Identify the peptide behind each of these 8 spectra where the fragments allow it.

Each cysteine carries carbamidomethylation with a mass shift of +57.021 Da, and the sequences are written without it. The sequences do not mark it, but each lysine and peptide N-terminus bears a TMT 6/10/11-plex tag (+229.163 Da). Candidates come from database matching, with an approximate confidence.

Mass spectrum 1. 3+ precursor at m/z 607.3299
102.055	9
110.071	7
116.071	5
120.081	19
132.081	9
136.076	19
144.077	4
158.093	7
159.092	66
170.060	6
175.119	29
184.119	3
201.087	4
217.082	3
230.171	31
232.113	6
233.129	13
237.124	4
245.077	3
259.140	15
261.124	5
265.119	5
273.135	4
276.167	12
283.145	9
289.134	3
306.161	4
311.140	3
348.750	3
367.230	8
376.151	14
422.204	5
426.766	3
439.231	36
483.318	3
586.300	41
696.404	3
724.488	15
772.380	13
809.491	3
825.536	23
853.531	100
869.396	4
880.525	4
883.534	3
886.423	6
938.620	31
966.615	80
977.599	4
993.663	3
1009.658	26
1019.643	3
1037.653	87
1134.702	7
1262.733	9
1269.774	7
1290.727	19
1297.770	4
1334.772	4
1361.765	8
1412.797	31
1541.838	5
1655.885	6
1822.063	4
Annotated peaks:
b4 977.599
b7 1290.727
b8 1361.765
y2-NH3 201.087
a7 1262.733
imm(E) 102.055
imm(F) 120.081
imm(W) 159.092
tag ion 230.171
Interpretation: FWKGPSEAPSGQA, probability 90%

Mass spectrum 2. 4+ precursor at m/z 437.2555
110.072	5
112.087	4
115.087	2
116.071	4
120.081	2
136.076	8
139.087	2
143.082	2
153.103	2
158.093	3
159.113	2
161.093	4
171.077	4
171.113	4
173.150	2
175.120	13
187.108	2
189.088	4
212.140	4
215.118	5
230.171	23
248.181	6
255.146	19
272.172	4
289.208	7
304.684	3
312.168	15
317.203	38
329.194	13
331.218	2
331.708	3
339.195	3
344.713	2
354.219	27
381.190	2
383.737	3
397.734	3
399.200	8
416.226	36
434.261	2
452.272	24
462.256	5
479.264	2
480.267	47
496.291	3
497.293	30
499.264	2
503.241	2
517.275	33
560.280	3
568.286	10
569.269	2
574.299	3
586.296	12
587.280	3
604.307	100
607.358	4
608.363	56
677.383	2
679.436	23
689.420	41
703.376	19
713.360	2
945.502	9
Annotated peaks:
y1 175.120
y2 272.172
y4 503.241
y1-NH3 158.093
y2-NH3 255.146
imm(H) 110.072
imm(R-NH3) 112.087
tag ion 230.171
Interpretation: HTALKPHACPR, probability 65%

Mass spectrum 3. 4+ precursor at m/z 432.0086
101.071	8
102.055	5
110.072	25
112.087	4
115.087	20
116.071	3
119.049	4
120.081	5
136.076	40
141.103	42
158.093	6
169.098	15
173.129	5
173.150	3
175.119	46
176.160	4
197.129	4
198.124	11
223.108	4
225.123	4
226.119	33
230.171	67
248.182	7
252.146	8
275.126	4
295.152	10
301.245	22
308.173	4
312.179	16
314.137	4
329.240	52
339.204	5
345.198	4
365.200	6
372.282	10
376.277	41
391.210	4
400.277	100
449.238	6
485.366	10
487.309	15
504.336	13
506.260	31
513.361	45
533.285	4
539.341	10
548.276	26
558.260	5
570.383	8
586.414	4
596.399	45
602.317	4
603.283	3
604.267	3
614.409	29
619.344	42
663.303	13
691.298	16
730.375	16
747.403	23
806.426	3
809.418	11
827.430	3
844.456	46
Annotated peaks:
y1 175.119
y2 312.179
y3 449.238
y3 2+ 225.123
y4 506.260
y5 619.344
y6 747.403
y7 844.456
b1 329.240
b2 400.277
b3 513.361
b4 614.409
y1-NH3 158.093
y2-NH3 295.152
y5-NH3 602.317
y6-NH3 730.375
y7-NH3 827.430
b4-H2O 596.399
a1 301.245
a2 372.282
a3 485.366
a4 586.414
int PA-CO 141.103
int PA 169.098
int VP 197.129
int PQ-CO 198.124
int PQ 226.119
int HH 275.126
int LGH 308.173
int PQL 339.204
int PQLGH 533.285
imm(Q) 101.071
imm(H) 110.072
imm(R-NH3) 112.087
tag ion 230.171
Interpretation: VAITVPAPQLGHHR, probability 99%

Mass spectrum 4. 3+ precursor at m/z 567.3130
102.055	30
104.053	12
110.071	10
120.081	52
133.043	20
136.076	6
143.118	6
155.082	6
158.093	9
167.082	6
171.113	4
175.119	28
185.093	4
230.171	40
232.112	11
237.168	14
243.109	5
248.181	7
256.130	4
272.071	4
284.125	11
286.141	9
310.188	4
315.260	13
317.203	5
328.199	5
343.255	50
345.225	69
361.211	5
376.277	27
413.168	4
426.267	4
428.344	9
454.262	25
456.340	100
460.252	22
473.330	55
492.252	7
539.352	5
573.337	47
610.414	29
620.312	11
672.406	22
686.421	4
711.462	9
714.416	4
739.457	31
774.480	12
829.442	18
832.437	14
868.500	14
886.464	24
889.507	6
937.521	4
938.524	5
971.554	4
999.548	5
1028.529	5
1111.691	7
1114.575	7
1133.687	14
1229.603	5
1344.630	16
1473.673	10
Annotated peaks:
y1 175.119
y3 345.225
y4 460.252
y5 573.337
y6 672.406
y7 832.437
b1 343.255
b2 456.340
b4 610.414
b5 739.457
b6 868.500
b7 1028.529
y1-NH3 158.093
y3-NH3 328.199
a1 315.260
a2 428.344
a5 711.462
int GL-CO 143.118
int PG 155.082
int GL 171.113
int PGE 284.125
int LDG 286.141
int PGEE 413.168
imm(E) 102.055
imm(C(cam)) 133.043
tag ion 230.171
Interpretation: LLPGEECVLDGLR, probability 99%

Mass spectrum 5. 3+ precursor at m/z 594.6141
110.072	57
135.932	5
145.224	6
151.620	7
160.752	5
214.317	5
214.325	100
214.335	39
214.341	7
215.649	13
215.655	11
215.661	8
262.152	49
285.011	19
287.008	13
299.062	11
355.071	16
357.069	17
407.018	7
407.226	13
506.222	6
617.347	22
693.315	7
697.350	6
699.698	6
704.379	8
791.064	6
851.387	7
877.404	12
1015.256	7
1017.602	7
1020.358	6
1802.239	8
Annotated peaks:
y2 262.152
y6 693.315
b4 617.347
b5 704.379
y8-CH4SO 877.404
imm(H) 110.072
Interpretation: SSVNSHM(ox)TQSTDSR, probability 90%

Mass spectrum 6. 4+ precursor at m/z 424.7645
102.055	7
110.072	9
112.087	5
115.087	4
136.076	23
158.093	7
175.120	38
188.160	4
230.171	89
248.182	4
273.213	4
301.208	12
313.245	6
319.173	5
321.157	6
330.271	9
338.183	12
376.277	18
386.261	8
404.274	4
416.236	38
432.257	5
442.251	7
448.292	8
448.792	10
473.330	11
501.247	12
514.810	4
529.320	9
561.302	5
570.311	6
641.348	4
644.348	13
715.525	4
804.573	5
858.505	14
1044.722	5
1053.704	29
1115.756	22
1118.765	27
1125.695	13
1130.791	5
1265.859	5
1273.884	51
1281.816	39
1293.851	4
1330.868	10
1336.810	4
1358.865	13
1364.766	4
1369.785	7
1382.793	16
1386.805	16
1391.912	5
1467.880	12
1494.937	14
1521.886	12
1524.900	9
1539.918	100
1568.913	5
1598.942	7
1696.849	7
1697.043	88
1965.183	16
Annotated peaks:
y1 175.120
y2 338.183
b1 301.208
b2 416.236
b3 529.320
b4 644.348
b6 1358.865
y1-NH3 158.093
y2-NH3 321.157
a1 273.213
a6 1330.868
imm(R-NH3) 112.087
imm(Y) 136.076
tag ion 230.171
Interpretation: ADIDKKYR, probability 99%

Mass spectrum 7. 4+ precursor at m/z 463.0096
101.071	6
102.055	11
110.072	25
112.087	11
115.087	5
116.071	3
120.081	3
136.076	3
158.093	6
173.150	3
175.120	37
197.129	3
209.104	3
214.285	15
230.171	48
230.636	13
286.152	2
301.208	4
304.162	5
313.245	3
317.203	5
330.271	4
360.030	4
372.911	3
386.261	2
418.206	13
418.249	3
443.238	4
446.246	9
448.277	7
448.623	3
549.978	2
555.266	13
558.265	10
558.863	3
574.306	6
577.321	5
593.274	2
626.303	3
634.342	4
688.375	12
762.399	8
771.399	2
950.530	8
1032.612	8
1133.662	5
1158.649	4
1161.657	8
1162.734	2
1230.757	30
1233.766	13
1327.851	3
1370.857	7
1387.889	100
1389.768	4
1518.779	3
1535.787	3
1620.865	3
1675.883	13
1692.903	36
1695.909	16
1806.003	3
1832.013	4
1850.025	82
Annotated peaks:
y1 175.120
y2 304.162
y3 2+ 230.636
y5 688.375
b1 317.203
b2 446.246
b3 574.306
b5 1032.612
b6 1161.657
b8 1389.768
y1-NH3 158.093
y2-H2O 286.152
y3-NH3 443.238
y4-NH3 558.265
a2 418.249
a6 1133.662
imm(Q) 101.071
imm(E) 102.055
imm(R-NH3) 112.087
tag ion 230.171
Interpretation: SEQTKEIDRER, probability 99%

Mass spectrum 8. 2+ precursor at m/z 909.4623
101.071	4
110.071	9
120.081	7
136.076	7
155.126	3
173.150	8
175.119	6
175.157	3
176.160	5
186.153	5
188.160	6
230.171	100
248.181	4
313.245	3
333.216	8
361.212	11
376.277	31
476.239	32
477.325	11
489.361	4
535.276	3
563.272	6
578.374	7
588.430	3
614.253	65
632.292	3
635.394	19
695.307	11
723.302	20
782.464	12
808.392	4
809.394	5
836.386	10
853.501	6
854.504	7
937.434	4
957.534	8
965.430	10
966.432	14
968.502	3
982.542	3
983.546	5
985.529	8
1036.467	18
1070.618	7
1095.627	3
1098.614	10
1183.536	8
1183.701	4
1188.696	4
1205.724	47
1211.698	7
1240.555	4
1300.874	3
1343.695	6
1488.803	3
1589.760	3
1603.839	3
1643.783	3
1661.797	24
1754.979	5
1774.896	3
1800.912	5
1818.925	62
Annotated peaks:
y1 376.277
y2 477.325
y3 578.374
y4 635.394
y5 782.464
y6 853.501
y7 982.542
y8 1095.627
b1 361.212
b2 476.239
b3 563.272
b4 723.302
b5 836.386
b6 965.430
b7 1036.467
b8 1183.536
b9 1240.555
a1 333.216
a3 535.276
a4 695.307
a5 808.392
a6 937.434
imm(F) 120.081
tag ion 230.171
Interpretation: MDSCIEAFGTTK, probability 99%

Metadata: Organism(s): Homo sapiens. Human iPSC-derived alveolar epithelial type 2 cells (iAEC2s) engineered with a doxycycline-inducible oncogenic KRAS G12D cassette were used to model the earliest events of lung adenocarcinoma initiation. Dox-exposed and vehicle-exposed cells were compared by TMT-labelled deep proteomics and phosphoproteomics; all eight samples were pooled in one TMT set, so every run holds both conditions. Cleavage enzyme: trypsin. What were the spectra measured on? Q Exactive HF-X. Peaks come from MaxQuant's processed lists, in which most multiply charged fragments are given as 1+.